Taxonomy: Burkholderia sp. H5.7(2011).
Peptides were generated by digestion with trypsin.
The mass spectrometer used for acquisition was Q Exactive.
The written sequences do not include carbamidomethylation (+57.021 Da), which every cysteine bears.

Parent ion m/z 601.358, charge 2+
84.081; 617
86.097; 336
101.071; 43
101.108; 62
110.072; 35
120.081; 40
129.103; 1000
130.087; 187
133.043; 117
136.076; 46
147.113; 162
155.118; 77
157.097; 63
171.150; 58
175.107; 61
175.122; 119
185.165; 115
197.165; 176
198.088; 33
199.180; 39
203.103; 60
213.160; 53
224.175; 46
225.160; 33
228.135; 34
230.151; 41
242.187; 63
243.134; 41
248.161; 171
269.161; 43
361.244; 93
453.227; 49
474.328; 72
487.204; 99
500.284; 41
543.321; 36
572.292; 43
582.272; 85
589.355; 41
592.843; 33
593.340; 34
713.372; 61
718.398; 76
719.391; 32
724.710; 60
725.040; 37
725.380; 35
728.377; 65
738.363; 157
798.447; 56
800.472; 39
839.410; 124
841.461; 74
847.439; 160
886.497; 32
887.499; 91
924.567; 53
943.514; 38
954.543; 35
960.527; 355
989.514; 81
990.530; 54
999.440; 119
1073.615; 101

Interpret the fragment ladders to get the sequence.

The precursor at m/z 601.358 with charge 2+ has a neutral mass of 1200.701 Da.

y ladder, read from the C-terminal end, beginning with water plus a proton (19.018):
y1 147.113: +128.095 = K
y2 248.161: +101.048 = T
y3 361.244: +113.083 = L/I
y4 474.328: +113.084 = L/I
y5 589.355: +115.027 = D
y6 718.398: +129.043 = E
y7 847.439: +129.041 = E
y8 960.527: +113.088 = L/I
y9 1073.615: +113.088 = L/I
Step from the last y ion to MH+: 128.09 = K

Reading from the N-terminal end, the b series starts at a proton (1.007):
b2 242.187: +241.180 = possibly K + L/I
b 728.377: +486.190 = a gap that this step does not resolve
b 841.461: +113.084 = L/I
b 954.543: +113.082 = L/I
Between the last b ion and the whole peptide (MH+ - H2O): 229.16 = possibly K + T

For the matched peptide, KILEEDILTK, the calculated mass is 1200.697 Da. The steps do not tell L from I, so the letters chosen there are not shown by the ladders.

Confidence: almost certain
Matched peaks:
mz,ion
84.081,imm K-NH3
86.097,imm L/I
101.108,a(1)
129.103,y(1)-H2O
130.087,y(1)-NH3
147.113,y(1)
224.175,b(2)-H2O
225.160,b(2)-NH3
230.151,y(2)-H2O
242.187,b(2)
248.161,y(2)
361.244,y(3)
474.328,y(4)
487.204,int. LEED
589.355,y(5)
592.843,p-NH3^2
593.340,p-NH3^2 isotope
718.398,y(6)
728.377,b(6)
841.461,b(7)
847.439,y(7)
954.543,b(8)
960.527,y(8)
1073.615,y(9)